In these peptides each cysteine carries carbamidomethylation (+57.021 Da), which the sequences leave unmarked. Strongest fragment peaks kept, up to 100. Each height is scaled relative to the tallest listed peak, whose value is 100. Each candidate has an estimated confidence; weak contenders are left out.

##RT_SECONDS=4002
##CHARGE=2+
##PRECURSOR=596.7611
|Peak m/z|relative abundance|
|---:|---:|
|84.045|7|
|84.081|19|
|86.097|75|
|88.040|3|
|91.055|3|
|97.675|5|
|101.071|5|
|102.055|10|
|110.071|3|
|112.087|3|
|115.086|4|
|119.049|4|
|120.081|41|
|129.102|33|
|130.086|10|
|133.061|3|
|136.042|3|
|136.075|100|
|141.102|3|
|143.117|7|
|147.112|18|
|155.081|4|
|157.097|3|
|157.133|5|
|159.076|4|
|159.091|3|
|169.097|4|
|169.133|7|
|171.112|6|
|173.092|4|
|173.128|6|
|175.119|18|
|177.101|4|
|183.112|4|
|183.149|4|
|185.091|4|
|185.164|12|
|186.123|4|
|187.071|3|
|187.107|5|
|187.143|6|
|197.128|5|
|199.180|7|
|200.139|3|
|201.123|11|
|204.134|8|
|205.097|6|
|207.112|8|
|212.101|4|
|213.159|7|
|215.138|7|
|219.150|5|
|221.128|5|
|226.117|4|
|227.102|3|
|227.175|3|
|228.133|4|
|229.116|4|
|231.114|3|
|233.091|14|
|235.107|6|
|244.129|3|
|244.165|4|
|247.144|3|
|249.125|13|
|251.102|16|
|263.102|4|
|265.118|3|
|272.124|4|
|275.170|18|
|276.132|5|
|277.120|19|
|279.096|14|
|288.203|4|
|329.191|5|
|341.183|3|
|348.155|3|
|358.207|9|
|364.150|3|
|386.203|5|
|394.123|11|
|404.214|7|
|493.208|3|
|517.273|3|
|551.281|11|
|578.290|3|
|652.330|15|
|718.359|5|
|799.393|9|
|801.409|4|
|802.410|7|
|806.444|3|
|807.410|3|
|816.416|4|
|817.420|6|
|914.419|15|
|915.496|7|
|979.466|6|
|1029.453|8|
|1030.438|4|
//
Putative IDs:
1. YDDFTFEAGK | 99%
PTMs: none; Elemental formula: C55H73N11O19; Theoretical neutral mass: 1191.5084 Da; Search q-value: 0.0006; Observed mass: 1191.508 Da
Fragment annotation: imm. E-H2O (84.05) | imm. K-NH3 (84.08) | imm. D (88.04) | imm. E (102.06) | imm. F (120.08) | y(1)-H2O (129.10) | y(1)-NH3 (130.09) | imm. Y (136.08) | y(1) (147.11) | y(2)-H2O (186.12) | y(2)-NH3 (187.11) | y(2) (204.13) | a(2) (251.10) | y(3) (275.17) | b(2) (279.10) | internal-FEA (348.16) | internal-DFT (364.15) | y(4)-H2O (386.20) | b(3) (394.12) | y(4) (404.21) | y(5) (551.28) | y(6) (652.33) | y(7) (799.39) | y(8) (914.42) | y(9) (1029.45)

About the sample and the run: Peptides were produced with trypsin as the protease. Run on Q Exactive Plus, fragmented with HCD.